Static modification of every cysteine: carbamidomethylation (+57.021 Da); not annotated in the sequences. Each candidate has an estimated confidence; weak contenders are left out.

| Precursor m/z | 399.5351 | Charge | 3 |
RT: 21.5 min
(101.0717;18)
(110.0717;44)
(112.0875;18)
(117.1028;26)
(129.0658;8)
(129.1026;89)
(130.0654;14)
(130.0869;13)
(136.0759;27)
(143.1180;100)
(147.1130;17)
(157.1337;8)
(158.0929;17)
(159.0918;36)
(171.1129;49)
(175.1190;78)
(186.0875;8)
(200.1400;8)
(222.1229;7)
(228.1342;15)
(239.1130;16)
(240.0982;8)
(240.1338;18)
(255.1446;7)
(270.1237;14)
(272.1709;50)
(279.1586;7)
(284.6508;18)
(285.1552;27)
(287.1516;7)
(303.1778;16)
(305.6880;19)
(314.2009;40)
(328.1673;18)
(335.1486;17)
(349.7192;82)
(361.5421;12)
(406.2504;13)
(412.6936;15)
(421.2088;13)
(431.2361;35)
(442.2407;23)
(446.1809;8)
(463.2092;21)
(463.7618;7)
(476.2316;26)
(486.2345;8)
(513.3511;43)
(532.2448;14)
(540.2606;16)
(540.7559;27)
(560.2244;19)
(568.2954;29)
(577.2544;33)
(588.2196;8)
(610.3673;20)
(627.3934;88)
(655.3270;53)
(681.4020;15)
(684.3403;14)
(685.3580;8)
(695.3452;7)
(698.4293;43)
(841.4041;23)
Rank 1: VQQWSHQQR [99%]
Chemical formula: C51H77N19O15
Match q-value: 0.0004
Source protein: Breakpoint cluster region protein (BCR, P11274)
Order not shown by the fragments: V1-Q2
Fragment ions:
175.1190 → y1
303.1778 → y2
431.2361 → y3
568.2954 → y4
284.6508 → y4++
655.3270 → y5
328.1673 → y5++
841.4041 → y6
421.2088 → y6++
228.1342 → b2
158.0929 → y1-NH3
412.6936 → y6-NH3++
476.2316 → y7-H2O++
540.2606 → y8-H2O++
540.7559 → y8-NH3++
200.1400 → a2
101.0717 → imm. Q
110.0717 → imm. H
112.0875 → imm. R-NH3
159.0918 → imm. W
Likely interfering peptide: VANLKPR, 2+, precursor 399.25. Ions: b2 171.1129, y2 272.1709, b3 285.1552, y4 513.3511, y5 627.3934, y6 698.4293

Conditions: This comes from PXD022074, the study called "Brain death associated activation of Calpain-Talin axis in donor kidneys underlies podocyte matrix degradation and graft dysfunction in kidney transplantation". Sample origin: Homo sapiens. Recorded for this sample: run type: fraction series; material: kidney cortex biopsy, pooled; fraction: gel slice 06. The peptides result from digestion with trypsin. Mass spectrometer used: Q Exactive HF.